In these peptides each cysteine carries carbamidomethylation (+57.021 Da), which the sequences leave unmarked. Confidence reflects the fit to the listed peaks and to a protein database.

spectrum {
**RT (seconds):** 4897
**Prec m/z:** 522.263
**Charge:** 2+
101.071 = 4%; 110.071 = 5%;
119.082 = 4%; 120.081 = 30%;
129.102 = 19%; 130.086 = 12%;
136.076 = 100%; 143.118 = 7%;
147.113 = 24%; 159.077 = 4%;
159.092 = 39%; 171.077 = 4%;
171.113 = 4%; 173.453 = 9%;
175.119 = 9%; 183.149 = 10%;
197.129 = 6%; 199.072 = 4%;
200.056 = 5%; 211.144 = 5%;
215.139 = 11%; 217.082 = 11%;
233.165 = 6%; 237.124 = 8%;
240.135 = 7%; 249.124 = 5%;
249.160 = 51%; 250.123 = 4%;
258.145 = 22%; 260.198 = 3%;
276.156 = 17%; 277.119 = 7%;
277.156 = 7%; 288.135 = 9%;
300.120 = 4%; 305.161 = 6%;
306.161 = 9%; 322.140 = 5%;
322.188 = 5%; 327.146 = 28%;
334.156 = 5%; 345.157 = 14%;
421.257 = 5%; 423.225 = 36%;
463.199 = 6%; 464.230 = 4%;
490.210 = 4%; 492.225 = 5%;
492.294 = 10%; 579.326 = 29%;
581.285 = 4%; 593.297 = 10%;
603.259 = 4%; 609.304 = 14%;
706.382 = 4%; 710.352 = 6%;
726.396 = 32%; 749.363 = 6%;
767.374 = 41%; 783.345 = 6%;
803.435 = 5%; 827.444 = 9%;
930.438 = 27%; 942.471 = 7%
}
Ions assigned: 120.08: imm. F, 129.10: y1-H2O, 130.09: y1-NH3, 136.08: imm. Y, 147.11: y1, 159.08: GT internal, 159.09: imm. W, 249.12: FE-CO internal, 249.16: a2, 258.15: y2-H2O, 276.16: y2, 277.12: FE internal, 277.16: b2, 288.14: TW internal, 306.16: WF-CO internal, 322.14: YGT internal, 327.15: GTW-H2O internal, 334.16: WF internal, 345.16: GTW internal, 423.23: y3, 463.20: WFE internal, 492.23: GTWF internal, 609.30: y4, 710.35: y5, 749.36: y6-H2O, 767.37: y6, 930.44: y7
First choice: IYGTWFEK (prob. 0.99)
Modified residues: none
Chemical formula: C52H70N10O13
Bonds covered: 7 of 7
Protein: Efflux ABC transporter, permease protein (HMPREF0397_0849, D5RCB4)
Residues: 121-128
Protein's organism: Fusobacterium nucleatum
Residues whose order the peaks leave open: none

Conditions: Origin (species): Fusobacterium nucleatum subsp. nucleatum ATCC 23726. Sample conditions: strain: ATCC 23726; material: cells; genome: NZ_CP028109.1. Peptides were generated by digestion with trypsin. The instrument was Orbitrap Fusion, and the fragmentation method was HCD.